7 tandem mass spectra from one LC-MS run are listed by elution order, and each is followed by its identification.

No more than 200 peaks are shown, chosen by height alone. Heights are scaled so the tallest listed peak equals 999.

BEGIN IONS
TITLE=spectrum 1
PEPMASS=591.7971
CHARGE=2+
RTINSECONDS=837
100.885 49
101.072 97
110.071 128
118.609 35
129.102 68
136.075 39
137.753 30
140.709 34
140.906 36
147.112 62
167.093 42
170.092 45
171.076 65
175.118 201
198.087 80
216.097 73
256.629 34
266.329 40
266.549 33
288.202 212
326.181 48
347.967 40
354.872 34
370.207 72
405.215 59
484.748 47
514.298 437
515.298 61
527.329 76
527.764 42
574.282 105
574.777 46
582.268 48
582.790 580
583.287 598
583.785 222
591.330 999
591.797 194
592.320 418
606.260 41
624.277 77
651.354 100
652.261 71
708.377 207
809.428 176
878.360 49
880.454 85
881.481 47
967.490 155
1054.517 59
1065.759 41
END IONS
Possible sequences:
1) QSSATGHPEIR - near certain, 99%
Matched peaks:
a1: 101.072
imm. H: 110.071
y1: 175.118
b2-H2O: 198.087
b2: 216.097
y2: 288.202
y5²⁺: 326.181
y7²⁺: 405.215
y4: 514.298
y4 isotope: 515.298
y10²⁺: 527.764
parent-H2O²⁺: 582.790
parent-NH3²⁺: 583.287
parent-NH3²⁺ isotope: 583.785
parent²⁺: 591.797
y5: 651.354
b7-NH3: 652.261
y6: 708.377
y7: 809.428
b9-NH3: 878.360
y8: 880.454
y9: 967.490
y10: 1054.517

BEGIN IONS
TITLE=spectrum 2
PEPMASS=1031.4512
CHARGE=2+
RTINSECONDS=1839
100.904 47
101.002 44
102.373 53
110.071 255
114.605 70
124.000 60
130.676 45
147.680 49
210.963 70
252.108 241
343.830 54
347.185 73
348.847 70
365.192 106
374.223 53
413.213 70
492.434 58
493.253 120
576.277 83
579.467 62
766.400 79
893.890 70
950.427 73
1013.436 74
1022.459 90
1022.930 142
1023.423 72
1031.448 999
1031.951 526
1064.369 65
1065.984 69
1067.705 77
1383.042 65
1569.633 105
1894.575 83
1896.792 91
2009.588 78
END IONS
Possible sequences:
1) HNLQSDQSSDTC(cam)IYHEK - very likely, 90%
Matched peaks:
imm. H: 110.071
b2: 252.108
b3-H2O: 347.185
b3: 365.192
y3: 413.213
b4: 493.253
y4: 576.277
b15²⁺: 893.890
y7: 950.427
parent-H2O²⁺: 1022.459
parent-NH3²⁺: 1022.930
parent-NH3²⁺ isotope: 1023.423
parent²⁺: 1031.448
parent²⁺ isotope: 1031.951
y13: 1569.633

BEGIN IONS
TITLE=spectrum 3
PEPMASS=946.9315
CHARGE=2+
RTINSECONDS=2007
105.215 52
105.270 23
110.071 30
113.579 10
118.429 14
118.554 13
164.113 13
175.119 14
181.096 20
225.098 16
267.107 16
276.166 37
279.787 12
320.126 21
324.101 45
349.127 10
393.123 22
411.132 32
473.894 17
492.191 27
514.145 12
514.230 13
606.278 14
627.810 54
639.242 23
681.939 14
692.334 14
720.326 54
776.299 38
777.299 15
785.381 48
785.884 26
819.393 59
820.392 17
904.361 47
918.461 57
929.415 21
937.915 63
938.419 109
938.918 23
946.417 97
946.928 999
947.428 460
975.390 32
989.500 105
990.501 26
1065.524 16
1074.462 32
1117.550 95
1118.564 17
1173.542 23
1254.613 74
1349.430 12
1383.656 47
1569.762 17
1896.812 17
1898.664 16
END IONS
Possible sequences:
1) YC(cam)SVEHQAVVNSNETR - near certain, 99%
Matched peaks:
imm. H: 110.071
y1: 175.119
int(EH): 267.107
y2: 276.166
b2: 324.101
b3-H2O: 393.123
b3: 411.132
b4-H2O: 492.191
y5: 606.278
y11²⁺: 627.810
b5: 639.242
y12²⁺: 692.334
y6: 720.326
b6: 776.299
b6 isotope: 777.299
y14²⁺: 785.381
y14²⁺ isotope: 785.884
y7: 819.393
y7 isotope: 820.392
b7: 904.361
y8: 918.461
parent-H2O²⁺: 937.915
parent-NH3²⁺: 938.419
parent-NH3²⁺ isotope: 938.918
parent²⁺: 946.928
parent²⁺ isotope: 947.428
b8: 975.390
y9: 989.500
y9 isotope: 990.501
b9: 1074.462
y10: 1117.550
b10: 1173.542
y11: 1254.613
y12: 1383.656
y14: 1569.762

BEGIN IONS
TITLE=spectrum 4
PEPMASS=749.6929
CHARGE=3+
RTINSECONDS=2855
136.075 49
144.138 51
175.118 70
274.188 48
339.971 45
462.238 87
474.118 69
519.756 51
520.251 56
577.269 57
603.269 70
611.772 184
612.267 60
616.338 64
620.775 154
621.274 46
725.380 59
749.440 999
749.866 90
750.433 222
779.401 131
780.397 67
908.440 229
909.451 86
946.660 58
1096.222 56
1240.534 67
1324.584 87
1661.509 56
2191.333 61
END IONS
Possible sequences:
1) RLEHTSAQDDSVEYENVVR - near certain, 99%
Matched peaks:
imm. Y: 136.075
y1: 175.118
y2: 274.188
b8²⁺: 462.238
b9²⁺: 519.756
b10²⁺: 577.269
b11-H2O²⁺: 611.772
y5: 616.338
b11²⁺: 620.775
b11²⁺ isotope: 621.274
y6: 779.401
y6 isotope: 780.397
y7: 908.440
y7 isotope: 909.451
b11: 1240.534
y11: 1324.584

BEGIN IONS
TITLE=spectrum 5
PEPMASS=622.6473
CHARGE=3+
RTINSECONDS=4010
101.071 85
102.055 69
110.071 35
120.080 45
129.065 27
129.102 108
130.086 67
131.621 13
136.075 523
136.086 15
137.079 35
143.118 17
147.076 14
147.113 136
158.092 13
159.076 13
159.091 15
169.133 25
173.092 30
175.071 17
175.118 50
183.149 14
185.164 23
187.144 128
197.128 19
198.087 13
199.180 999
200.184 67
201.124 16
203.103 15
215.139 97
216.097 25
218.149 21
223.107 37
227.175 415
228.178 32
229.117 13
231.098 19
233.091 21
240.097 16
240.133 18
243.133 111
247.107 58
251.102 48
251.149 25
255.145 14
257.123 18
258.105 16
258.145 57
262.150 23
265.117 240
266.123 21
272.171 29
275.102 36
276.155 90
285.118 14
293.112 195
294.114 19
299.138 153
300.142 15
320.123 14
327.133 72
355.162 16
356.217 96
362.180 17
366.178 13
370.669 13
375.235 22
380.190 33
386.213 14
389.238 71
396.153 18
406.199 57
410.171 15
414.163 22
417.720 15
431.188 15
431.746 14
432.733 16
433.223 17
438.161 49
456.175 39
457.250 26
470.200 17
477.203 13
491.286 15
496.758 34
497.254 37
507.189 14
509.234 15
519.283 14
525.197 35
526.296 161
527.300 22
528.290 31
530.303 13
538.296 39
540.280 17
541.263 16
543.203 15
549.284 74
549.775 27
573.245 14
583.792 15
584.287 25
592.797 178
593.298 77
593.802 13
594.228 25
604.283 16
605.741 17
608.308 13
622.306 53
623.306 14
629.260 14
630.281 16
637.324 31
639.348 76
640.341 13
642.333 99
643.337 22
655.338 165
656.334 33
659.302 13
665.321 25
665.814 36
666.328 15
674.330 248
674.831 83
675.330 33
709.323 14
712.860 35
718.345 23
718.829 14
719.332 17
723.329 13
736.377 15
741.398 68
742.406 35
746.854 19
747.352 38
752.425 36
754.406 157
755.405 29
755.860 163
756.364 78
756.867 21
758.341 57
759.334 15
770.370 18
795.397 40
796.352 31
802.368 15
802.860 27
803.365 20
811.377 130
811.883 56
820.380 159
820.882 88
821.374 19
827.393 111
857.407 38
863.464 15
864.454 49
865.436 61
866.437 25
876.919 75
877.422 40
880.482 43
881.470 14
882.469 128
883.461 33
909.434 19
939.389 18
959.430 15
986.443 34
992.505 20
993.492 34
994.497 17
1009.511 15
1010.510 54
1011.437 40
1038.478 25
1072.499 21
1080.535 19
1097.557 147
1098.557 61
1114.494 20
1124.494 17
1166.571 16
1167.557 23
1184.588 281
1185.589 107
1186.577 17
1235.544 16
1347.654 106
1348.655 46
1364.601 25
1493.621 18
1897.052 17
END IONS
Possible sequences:
1) LLEYYSSQQVEHLEK - near certain, 99%
Matched peaks:
imm. Q: 101.071
imm. E: 102.055
imm. H: 110.071
y1-H2O: 129.102
y1-NH3: 130.086
imm. Y: 136.075
imm. Y isotope: 137.079
int(SS-CO): 147.076
y1: 147.113
int(SS): 175.071
int(SQ-H2O): 198.087
a2: 199.180
a2 isotope: 200.184
int(VE-CO): 201.124
int(LE-CO): 215.139
int(SQ): 216.097
int(YS-CO): 223.107
b2: 227.175
b2 isotope: 228.178
int(VE): 229.117
int(YS-H2O): 233.091
int(LE): 243.133
int(YS): 251.102
int(HL): 251.149
int(QQ): 257.123
y2-H2O: 258.145
int(EY-CO): 265.117
int(EY-CO) isotope: 266.123
int(EY-H2O): 275.102
y2: 276.155
int(EY): 293.112
int(EY) isotope: 294.114
int(YY-CO): 299.138
int(YY-CO) isotope: 300.142
int(YY): 327.133
b3: 356.217
int(EHL-H2O): 362.180
int(VEH): 366.178
int(EHL): 380.190
y3: 389.238
int(YYS-H2O): 396.153
int(YYS): 414.163
int(SSQQ): 431.188
y7-H2O²⁺: 432.733
y7-NH3²⁺: 433.223
int(EYY-H2O): 438.161
int(EYY): 456.175
a4: 491.286
y8-H2O²⁺: 496.758
y8-NH3²⁺: 497.254
int(EHLE): 509.234
b4: 519.283
y4: 526.296
y4 isotope: 527.300
y9-H2O²⁺: 540.280
int(EYYS): 543.203
y9²⁺: 549.284
y10-H2O²⁺: 583.792
y10-NH3²⁺: 584.287
y10²⁺: 592.797
y10²⁺ isotope: 593.298
y10²⁺ 2nd isotope: 593.802
y5-H2O: 637.324
y5: 655.338
y11-H2O²⁺: 665.321
y11-NH3²⁺: 665.814
y11²⁺: 674.330
y11²⁺ isotope: 674.831
y11²⁺ 2nd isotope: 675.330
y12-H2O²⁺: 746.854
y12-NH3²⁺: 747.352
y6: 754.406
y6 isotope: 755.405
y12²⁺: 755.860
y12²⁺ isotope: 756.364
y12²⁺ 2nd isotope: 756.867
y13-H2O²⁺: 811.377
y13-H2O²⁺ isotope: 811.883
y13²⁺: 820.380
y13²⁺ isotope: 820.882
y7-H2O: 864.454
y7-NH3: 865.436
y7-NH3 isotope: 866.437
y14²⁺: 876.919
y14²⁺ isotope: 877.422
y7: 882.469
y8-H2O: 992.505
y8-NH3: 993.492
y8-NH3 isotope: 994.497
y9-NH3: 1080.535
y9: 1097.557
y9 isotope: 1098.557
y10-H2O: 1166.571
y10-NH3: 1167.557
y10: 1184.588
y10 isotope: 1185.589
y11: 1347.654
y11 isotope: 1348.655

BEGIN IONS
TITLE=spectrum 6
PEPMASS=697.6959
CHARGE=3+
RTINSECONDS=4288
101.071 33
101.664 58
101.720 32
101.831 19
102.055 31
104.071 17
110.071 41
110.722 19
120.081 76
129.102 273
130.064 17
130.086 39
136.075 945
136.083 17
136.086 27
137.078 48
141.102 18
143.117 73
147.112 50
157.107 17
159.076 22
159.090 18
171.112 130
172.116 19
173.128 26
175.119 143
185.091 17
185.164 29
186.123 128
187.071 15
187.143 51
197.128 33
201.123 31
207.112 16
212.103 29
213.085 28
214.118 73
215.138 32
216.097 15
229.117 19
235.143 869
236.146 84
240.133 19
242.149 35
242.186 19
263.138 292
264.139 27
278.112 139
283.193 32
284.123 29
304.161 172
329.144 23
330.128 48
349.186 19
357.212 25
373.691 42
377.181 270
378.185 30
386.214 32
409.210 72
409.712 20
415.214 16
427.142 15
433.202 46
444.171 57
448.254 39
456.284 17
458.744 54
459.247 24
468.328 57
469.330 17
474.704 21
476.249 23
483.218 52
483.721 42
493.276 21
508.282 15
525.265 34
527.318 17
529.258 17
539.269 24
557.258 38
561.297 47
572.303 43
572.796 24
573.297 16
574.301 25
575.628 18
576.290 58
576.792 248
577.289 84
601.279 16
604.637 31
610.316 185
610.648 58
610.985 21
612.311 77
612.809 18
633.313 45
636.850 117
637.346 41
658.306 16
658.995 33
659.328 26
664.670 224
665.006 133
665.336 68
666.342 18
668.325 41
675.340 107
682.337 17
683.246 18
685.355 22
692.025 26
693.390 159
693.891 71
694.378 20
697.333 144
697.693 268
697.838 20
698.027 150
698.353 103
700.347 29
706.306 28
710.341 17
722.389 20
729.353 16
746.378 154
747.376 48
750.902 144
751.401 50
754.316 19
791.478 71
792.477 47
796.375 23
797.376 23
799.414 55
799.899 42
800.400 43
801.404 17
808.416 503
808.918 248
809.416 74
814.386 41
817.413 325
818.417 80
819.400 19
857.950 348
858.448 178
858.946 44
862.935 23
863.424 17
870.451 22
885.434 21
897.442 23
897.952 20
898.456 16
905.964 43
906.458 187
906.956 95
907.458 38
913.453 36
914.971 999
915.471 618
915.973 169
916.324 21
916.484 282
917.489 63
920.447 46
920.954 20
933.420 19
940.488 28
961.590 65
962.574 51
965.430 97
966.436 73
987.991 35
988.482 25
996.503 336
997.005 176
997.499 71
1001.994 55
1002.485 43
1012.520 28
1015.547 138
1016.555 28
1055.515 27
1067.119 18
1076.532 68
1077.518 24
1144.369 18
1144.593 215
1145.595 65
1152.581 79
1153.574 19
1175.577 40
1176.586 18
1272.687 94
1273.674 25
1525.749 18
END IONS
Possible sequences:
1) VYNVDDLKEVVAANKEER - near certain, 99%
Matched peaks:
imm. E: 102.055
imm. Y: 136.075
imm. Y isotope: 137.078
int(VA-CO): 143.117
y1-H2O: 157.107
int(VA): 171.112
int(VA) isotope: 172.116
y1: 175.119
int(NV-CO): 186.123
int(DL-CO): 201.123
int(NV): 214.118
int(DL): 229.117
a2: 235.143
a2 isotope: 236.146
int(VAA): 242.149
int(LK): 242.186
b2: 263.138
b2 isotope: 264.139
int(YN): 278.112
y2: 304.161
int(NVD): 329.144
int(VDD): 330.128
a3: 349.186
int(DLK): 357.212
y6²⁺: 373.691
b3: 377.181
b3 isotope: 378.185
y7²⁺: 409.210
y7²⁺ isotope: 409.712
y3: 433.202
int(NVDD): 444.171
a4: 448.254
int(KEVV): 456.284
y8²⁺: 458.744
y8²⁺ isotope: 459.247
b4: 476.249
y9²⁺: 508.282
y4: 561.297
y15³⁺: 572.303
y10²⁺: 572.796
y10²⁺ isotope: 573.297
y16³⁺: 610.316
y16³⁺ isotope: 610.648
y16³⁺ 2nd isotope: 610.985
y11²⁺: 636.850
y11²⁺ isotope: 637.346
y17³⁺: 664.670
y17³⁺ isotope: 665.006
y17³⁺ 2nd isotope: 665.336
y5: 675.340
parent-NH3³⁺: 692.025
y12²⁺: 693.390
y12²⁺ isotope: 693.891
parent³⁺: 697.693
parent³⁺ isotope: 698.027
b6: 706.306
y6-NH3: 729.353
y6: 746.378
y6 isotope: 747.376
y13²⁺: 750.902
y13²⁺ isotope: 751.401
y14-NH3²⁺: 799.899
y14-NH3²⁺ isotope: 800.400
y14²⁺: 808.416
y14²⁺ isotope: 808.918
y14²⁺ 2nd isotope: 809.416
y7: 817.413
y7 isotope: 818.417
y15²⁺: 857.950
y15²⁺ isotope: 858.448
y15²⁺ 2nd isotope: 858.946
y16-H2O²⁺: 905.964
y16-NH3²⁺: 906.458
y16-NH3²⁺ isotope: 906.956
y16-NH3²⁺ 2nd isotope: 907.458
y16²⁺: 914.971
y16²⁺ isotope: 915.471
y16²⁺ 2nd isotope: 915.973
y17-NH3²⁺: 987.991
y17²⁺: 996.503
y17²⁺ isotope: 997.005
y17²⁺ 2nd isotope: 997.499
y9: 1015.547
y9 isotope: 1016.555
b9: 1076.532
y10: 1144.593
y10 isotope: 1145.595
y11: 1272.687

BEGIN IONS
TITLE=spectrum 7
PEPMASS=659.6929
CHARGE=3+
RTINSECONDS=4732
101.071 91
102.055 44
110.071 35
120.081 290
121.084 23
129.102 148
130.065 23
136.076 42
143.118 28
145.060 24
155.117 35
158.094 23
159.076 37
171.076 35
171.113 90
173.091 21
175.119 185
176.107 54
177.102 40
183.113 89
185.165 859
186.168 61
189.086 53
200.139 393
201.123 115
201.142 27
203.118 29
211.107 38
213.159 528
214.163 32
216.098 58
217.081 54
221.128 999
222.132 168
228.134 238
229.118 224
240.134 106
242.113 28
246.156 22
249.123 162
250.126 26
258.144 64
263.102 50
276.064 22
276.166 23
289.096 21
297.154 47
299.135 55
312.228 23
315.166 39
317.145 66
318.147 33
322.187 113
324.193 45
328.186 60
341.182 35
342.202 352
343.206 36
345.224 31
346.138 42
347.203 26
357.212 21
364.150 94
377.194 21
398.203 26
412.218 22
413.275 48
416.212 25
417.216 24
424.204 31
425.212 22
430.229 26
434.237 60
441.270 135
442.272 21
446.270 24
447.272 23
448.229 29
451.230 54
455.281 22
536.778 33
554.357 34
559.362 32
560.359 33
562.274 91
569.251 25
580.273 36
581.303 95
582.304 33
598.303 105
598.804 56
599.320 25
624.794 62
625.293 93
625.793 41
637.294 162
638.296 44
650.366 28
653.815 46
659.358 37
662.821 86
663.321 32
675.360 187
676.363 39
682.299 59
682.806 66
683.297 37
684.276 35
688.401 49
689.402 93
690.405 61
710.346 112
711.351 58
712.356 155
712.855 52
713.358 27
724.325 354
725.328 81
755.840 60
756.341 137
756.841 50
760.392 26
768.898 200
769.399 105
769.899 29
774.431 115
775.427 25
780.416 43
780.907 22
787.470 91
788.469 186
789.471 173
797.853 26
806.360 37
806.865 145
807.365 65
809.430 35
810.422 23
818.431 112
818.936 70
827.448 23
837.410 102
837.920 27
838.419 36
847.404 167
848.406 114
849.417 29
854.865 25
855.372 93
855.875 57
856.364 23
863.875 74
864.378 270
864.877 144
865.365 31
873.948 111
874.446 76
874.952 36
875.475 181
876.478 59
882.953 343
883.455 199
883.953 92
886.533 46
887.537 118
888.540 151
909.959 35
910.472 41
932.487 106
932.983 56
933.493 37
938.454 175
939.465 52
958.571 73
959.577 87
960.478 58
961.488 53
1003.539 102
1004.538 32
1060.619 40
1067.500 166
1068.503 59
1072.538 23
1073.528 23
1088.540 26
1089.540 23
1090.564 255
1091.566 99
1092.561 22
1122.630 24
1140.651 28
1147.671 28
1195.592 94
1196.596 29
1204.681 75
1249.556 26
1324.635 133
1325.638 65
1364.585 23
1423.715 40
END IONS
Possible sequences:
1) IVEVLVEKETLSGEEFR - near certain, 99%
Matched peaks:
imm. E: 102.055
imm. F: 120.081
imm. F isotope: 121.084
int(SG): 145.060
y1-NH3: 158.094
y1: 175.119
int(LS-H2O): 183.113
a2: 185.165
a2 isotope: 186.168
int(LS): 201.123
int(VE-H2O): 211.107
b2: 213.159
b2 isotope: 214.163
int(VE): 229.118
int(VLV): 312.228
y2: 322.187
b3-H2O: 324.193
int(VEV): 328.186
b3: 342.202
b3 isotope: 343.206
int(VEK): 357.212
a4: 413.275
b4: 441.270
b4 isotope: 442.272
y3: 451.230
b5: 554.357
y4: 580.273
y10²⁺: 598.303
y10²⁺ isotope: 598.804
y5: 637.294
y5 isotope: 638.296
y11-H2O²⁺: 653.815
y11²⁺: 662.821
y11²⁺ isotope: 663.321
y12²⁺: 712.356
y12²⁺ isotope: 712.855
y12²⁺ 2nd isotope: 713.358
y6: 724.325
y6 isotope: 725.328
y13²⁺: 768.898
y13²⁺ isotope: 769.399
y13²⁺ 2nd isotope: 769.899
y14-H2O²⁺: 809.430
y14²⁺: 818.431
y14²⁺ isotope: 818.936
y7: 837.410
y7 isotope: 838.419
y15-H2O²⁺: 873.948
y15-H2O²⁺ isotope: 874.446
y15-H2O²⁺ 2nd isotope: 874.952
y15²⁺: 882.953
y15²⁺ isotope: 883.455
y15²⁺ 2nd isotope: 883.953
y16²⁺: 932.487
y16²⁺ isotope: 932.983
y16²⁺ 2nd isotope: 933.493
y8: 938.454
y8 isotope: 939.465
y9: 1067.500
y9 isotope: 1068.503
b10-H2O: 1122.630
b10: 1140.651
y10: 1195.592
y10 isotope: 1196.596
y11: 1324.635
y11 isotope: 1325.638
y12: 1423.715
Further peaks fit a co-eluting peptide: IGSTAVVELTGLR [z=2] - b2 171.113, b3 258.144, y3 345.224, b5 430.229, y4 446.270, y6 688.401, y7 787.470, y8 886.533

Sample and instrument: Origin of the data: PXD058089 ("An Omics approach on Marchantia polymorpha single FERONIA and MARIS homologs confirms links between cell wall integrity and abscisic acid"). The sample was obtained from Marchantia polymorpha. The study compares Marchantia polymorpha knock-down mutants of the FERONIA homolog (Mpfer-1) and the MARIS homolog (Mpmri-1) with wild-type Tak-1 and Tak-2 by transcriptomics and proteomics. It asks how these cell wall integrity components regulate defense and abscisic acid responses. The sample: run type: fraction series; material: thallus with rhizoids; pooled conditions: Tak-1, Tak-2, Mpfer-1, Mpmri-1; extract: strong cation exchange fractionation; fraction: SCX fraction 8. The digestion used trypsin. Run on Q Exactive Plus, fragmented with HCD.